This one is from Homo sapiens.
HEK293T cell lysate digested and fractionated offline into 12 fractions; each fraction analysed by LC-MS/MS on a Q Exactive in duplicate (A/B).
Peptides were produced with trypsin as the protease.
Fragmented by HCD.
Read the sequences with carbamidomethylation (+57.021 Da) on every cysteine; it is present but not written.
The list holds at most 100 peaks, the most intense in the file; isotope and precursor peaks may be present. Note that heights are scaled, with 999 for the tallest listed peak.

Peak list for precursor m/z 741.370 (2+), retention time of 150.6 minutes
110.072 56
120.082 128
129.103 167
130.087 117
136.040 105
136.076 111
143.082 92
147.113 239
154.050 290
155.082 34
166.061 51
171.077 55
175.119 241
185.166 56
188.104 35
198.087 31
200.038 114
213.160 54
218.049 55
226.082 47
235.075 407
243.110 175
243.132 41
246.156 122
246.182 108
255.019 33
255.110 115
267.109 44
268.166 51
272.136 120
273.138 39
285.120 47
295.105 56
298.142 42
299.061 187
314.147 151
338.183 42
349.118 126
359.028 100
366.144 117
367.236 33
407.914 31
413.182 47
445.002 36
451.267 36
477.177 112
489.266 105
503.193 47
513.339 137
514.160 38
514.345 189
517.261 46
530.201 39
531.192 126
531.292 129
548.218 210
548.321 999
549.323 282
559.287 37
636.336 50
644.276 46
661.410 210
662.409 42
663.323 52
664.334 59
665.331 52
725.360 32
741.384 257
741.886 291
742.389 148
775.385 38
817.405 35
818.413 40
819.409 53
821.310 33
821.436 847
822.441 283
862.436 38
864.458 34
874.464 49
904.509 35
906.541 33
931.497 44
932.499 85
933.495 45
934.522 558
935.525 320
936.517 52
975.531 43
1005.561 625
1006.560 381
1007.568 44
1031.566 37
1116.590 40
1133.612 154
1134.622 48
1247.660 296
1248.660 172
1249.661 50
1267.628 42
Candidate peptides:
1. SM(+15.99)NQAICIPLYR	99%
Formula: C63H104N18O19S2
Share of listed intensity explained: 59%
Cleavages seen: 10 of 11
Protein: Anaphase-promoting complex subunit 4 (ANAPC4, Q9UJX5)
Protein's organism: Homo sapiens
Observed mass: 1480.725 Da
Stretches of unproven order: S1-M2
Assigned peaks: 136.076 = Imm-Y, 171.077 = b2-CH4SO, 175.119 = y1, 235.075 = b2, 243.110 = int. NQ, 285.120 = b3-CH4SO, 314.147 = int. NQA, 338.183 = y2, 349.118 = b3, 413.182 = b4-CH4SO, 451.267 = y3, 477.177 = b4, 530.201 = b5-H2O, 531.192 = b5-NH3, 531.292 = y4-NH3, 548.218 = b5, 548.321 = y4, 549.323 = y4 13C, 644.276 = b6-NH3, 661.410 = y5, 662.409 = y5 13C, 821.436 = y6, 822.441 = y6 13C, 934.522 = y7, 935.525 = y7 13C, 1005.561 = y8, 1006.560 = y8 13C, 1007.568 = y8 13C2, 1116.590 = y9-NH3, 1133.612 = y9, 1134.622 = y9 13C, 1247.660 = y10, 1248.660 = y10 13C, 1249.661 = y10 13C2